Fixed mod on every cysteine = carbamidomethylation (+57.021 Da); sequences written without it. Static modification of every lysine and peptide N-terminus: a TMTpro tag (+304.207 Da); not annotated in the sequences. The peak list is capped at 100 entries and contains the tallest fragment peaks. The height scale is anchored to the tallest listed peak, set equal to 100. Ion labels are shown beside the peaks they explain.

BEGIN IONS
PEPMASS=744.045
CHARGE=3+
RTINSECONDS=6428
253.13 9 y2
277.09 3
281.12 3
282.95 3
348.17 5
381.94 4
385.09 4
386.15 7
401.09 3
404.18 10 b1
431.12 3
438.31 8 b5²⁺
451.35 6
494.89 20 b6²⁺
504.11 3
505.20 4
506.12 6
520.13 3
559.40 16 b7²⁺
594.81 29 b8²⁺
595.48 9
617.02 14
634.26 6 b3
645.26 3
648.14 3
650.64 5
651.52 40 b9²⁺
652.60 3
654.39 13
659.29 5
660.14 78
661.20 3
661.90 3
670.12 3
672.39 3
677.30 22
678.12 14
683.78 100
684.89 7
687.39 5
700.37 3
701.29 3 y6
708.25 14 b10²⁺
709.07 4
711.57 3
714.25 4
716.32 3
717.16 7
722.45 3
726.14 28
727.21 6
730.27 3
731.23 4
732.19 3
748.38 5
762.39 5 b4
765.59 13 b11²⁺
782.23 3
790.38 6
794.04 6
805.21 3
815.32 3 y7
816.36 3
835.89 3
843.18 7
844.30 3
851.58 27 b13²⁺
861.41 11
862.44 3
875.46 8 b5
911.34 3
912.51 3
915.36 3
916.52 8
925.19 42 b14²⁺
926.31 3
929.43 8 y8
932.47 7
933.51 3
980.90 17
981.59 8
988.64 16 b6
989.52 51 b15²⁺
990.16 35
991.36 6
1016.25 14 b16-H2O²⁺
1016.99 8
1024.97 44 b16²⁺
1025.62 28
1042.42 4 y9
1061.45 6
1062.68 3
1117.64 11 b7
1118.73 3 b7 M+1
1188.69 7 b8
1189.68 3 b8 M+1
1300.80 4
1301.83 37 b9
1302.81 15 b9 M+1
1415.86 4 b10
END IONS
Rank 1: VTEQLIEAINNGDFEAY
Assignment confidence: good, 90%
Mods: only the fixed ones
Calculated mass: 2229.1126 Da
Share of listed intensity explained: 43%
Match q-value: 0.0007
Observed mass: 2229.113 Da

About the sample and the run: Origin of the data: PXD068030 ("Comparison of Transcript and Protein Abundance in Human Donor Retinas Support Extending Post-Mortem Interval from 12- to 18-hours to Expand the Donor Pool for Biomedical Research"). The specimen is from Homo sapiens. Sample details: material: retina (macular punch inferior to fovea); mixed in multiplex: post-mortem interval 12 h and 18 h, 7 donors; fraction: high pH fraction 23% acetonitrile. Protease for the digest: trypsin. Fragmentation by CID; spectra measured on Orbitrap Eclipse. Fragment tolerance: 0.5 m/z.